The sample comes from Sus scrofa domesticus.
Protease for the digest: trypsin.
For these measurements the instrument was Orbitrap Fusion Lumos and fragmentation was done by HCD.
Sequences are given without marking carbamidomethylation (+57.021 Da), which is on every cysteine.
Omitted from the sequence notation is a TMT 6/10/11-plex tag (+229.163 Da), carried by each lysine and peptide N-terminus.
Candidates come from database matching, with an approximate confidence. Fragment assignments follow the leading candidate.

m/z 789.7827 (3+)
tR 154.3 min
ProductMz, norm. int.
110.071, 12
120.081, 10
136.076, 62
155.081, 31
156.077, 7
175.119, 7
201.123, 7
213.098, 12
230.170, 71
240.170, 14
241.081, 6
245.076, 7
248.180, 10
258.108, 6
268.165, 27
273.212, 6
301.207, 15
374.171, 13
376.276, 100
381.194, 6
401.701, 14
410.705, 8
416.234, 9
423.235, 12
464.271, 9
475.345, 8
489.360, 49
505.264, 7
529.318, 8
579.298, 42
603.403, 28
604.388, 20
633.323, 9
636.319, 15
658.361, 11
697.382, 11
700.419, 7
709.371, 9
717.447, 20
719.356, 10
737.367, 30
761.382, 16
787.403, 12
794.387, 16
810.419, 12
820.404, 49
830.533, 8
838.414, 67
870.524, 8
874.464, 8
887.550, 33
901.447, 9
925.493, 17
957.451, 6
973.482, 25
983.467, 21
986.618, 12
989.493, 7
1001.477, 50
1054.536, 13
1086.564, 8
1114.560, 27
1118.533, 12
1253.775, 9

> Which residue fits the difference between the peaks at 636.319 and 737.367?
The match is threonine (T): gap 101.048, residue mass 101.048.

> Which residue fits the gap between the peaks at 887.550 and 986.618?
They sit 99.068 apart, and that matches valine (V) (residue mass 99.068).

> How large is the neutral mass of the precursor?
The value is 2366.326 Da, the product of (m/z − 1.00728) and 3.

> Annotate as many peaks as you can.
376.276 [y1], 489.360 [y2], 603.403 [y3], 717.447 [y4], 830.533 [y5], 887.550 [y6], 986.618 [y7], 1253.775 [y10], 301.207 [b1], 464.271 [b2], 579.298 [b3], 636.319 [b4], 737.367 [b5], 838.414 [b6], 1001.477 [b7], 1114.560 [b8], 700.419 [y4-NH3], 870.524 [y6-NH3], 719.356 [b5-H2O], 820.404 [b6-H2O], 983.467 [b7-H2O], 273.212 [a1], 709.371 [a5], 810.419 [a6], 973.482 [a7], 1086.564 [a8], 155.081 [internal-PG], 268.165 [internal-LPG], 136.076 [immonium Y], 230.170 [cleaved tag]

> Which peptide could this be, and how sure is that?
1) AYDGTTYLPGIVGLNNIK (confidence 99%)
Probable co-eluting peptide: ADLEENEEVAAEAEVDPLGH/3 at m/z 789.38, with 156.077 [y1], 213.098 [y2], 416.234 [b2], 423.235 [y4], 529.318 [b3], 658.361 [b4], 787.403 [b5], 901.447 [b6]